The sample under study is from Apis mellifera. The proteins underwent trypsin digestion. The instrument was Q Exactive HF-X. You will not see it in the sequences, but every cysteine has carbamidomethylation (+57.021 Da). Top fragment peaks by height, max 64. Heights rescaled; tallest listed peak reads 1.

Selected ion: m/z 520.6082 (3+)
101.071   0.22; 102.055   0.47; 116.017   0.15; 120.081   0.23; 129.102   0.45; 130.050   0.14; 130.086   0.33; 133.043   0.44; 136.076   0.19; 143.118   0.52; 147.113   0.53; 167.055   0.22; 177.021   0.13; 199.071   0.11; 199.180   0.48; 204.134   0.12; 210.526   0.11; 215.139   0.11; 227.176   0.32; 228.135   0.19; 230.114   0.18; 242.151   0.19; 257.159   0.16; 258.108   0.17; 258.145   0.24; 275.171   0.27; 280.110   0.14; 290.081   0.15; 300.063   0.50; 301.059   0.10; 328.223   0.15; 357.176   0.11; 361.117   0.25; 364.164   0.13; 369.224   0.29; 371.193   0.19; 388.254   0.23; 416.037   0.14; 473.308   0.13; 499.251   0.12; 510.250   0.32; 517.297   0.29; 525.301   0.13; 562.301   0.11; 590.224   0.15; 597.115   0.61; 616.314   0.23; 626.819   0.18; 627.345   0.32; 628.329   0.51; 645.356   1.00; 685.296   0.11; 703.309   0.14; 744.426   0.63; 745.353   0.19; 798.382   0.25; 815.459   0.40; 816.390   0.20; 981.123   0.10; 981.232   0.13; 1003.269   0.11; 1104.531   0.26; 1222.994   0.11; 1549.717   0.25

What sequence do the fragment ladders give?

Since the precursor at m/z 520.6082 has charge 3+, its neutral mass is 1558.803 Da.

From a start of water plus a proton (19.018), the y ions read from the C-terminal end:
y1 147.113: +128.095 = K
y2 275.171: +128.058 = Q
y3 388.254: +113.083 = L/I
y4 517.297: +129.043 = E
y5 645.356: +128.059 = Q
y6 744.426: +99.070 = V
y7 815.459: +71.033 = A
y9 1104.531: +289.072 = perhaps C(+57.02) + E (order unknown)
MH+ minus the last y ion: 455.28 = a gap that this step does not resolve

b series read N-terminus first; origin at a proton (1.007):
b2 227.176: +226.169 = perhaps L/I + L/I
b3 328.223: +101.047 = T
b5 616.314: +288.091 = perhaps C(+57.02) + Q (order unknown)
b6 745.353: +129.039 = E
b7 816.390: +71.037 = A

Given the precursor mass, the b ion at 328.223 and the y ion at 1104.531 break bonds that are 128.06 apart: Q
Given the precursor mass, the b ion at 616.314 and the y ion at 1104.531 break bonds that are 160.03 apart: C(+57.02)

These steps get as far as [226.169 Da]TQCEAVQELQK, leaving the gaps open. L = Leu or Ile.

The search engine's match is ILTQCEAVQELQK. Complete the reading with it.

IL accounts for the 226.169 gap (calc. 226.168).
Calculated mass 1558.802 Da; observed 1558.803 Da.

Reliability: secure
Matched peaks: 101.07 [Q immonium], 102.06 [E immonium], 129.10 [y1-18], 130.09 [y1-17], 133.04 [C(cam) immonium], 147.11 [y1], 199.18 [a2], 215.14 [internal LT], 227.18 [b2], 228.14 [internal VQ], 230.11 [internal TQ], 242.15 [internal LQ], 257.16 [y2-18], 258.11 [internal QE], 258.15 [y2-17], 275.17 [y2], 290.08 [internal CE], 328.22 [b3], 357.18 [internal VQE], 361.12 [internal CEA], 371.19 [internal QEL], 388.25 [y3], 499.25 [internal QELQ], 517.30 [y4], 616.31 [b5], 627.35 [y5-18], 628.33 [y5-17], 645.36 [y5], 744.43 [y6], 745.35 [b6], 798.38 [b7-18], 815.46 [y7], 816.39 [b7], 1104.53 [y9]